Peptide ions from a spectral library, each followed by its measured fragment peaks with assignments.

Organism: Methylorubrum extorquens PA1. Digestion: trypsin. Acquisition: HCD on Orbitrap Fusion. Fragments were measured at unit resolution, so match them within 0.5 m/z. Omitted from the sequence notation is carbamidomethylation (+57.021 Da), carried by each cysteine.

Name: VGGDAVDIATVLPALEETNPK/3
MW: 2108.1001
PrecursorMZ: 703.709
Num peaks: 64
141.22 17
157.23 15 b2
169.16 29
244.05 26 y2
282.33 12
337.02 9
358.20 16 y3
372.16 9
400.01 26 b5 or b9(2+)
441.23 26 y4-H2O or b10-H2O(2+)
450.18 9 b10(2+)
459.23 14 y4
477.61 12
481.95 17
483.07 9
484.17 8
490.67 41 b11-H2O(2+)
491.35 16
499.81 73 b11(2+)
500.59 31
528.36 12
540.49 9
548.17 8
556.82 22
594.00 9
614.40 11 b7
624.11 8
628.37 12
629.52 9
631.44 18 b14-H2O(2+)
635.81 10
652.87 9
669.94 10
670.56 14
683.08 11
685.69 19
686.68 9
695.45 43
698.94 60
699.89 60
717.31 47 y6
718.40 18 y6 iso1
728.76 19
752.26 8 b16-H2O(2+)
763.52 10
782.37 17
798.58 9 b9
812.31 10 y7-H2O
824.73 9
830.57 13 y7
831.50 25
850.40 11
867.80 9
881.60 44
882.56 42
899.43 8 b10
901.58 24 y8
902.60 19
929.91 14
980.74 26
998.51 85 y9 or b11
999.57 100
1000.57 17
1064.36 10
Reliability: very high, 99%

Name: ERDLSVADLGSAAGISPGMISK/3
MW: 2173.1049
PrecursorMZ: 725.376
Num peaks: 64
129.17 24
147.15 41 y1
159.13 24
185.43 21
186.93 21
199.21 21
201.08 28 b3(2+)
217.18 30
229.14 32
234.03 24 y2
246.17 19
286.13 38 b2
298.19 20
339.16 31
359.30 19
373.46 28
414.15 28
429.03 24
443.76 38 b8(2+)
480.45 37
484.56 28
487.55 20
500.41 53 b9(2+)
535.99 21
550.52 20
560.03 35 y12(2+)
584.86 27
589.96 23
590.83 27
597.77 24
599.35 40
601.32 22 b5
614.34 60
632.31 56 y6
633.53 25
650.27 22
654.45 29
657.50 24
662.27 19
684.59 37
694.03 35
696.51 49
700.34 37 b6
701.51 20 b6 iso1
708.24 41
713.32 43
717.00 100
719.30 67 y7
720.23 69
744.86 22
763.44 24
765.44 23
802.37 19
823.97 24
856.39 35
886.51 63 b8
887.70 42
889.55 25 y9
890.53 19
914.55 20 b19(2+)
960.59 36 y10
966.50 21
980.00 27
1018.43 23
Reliability: very high, 99%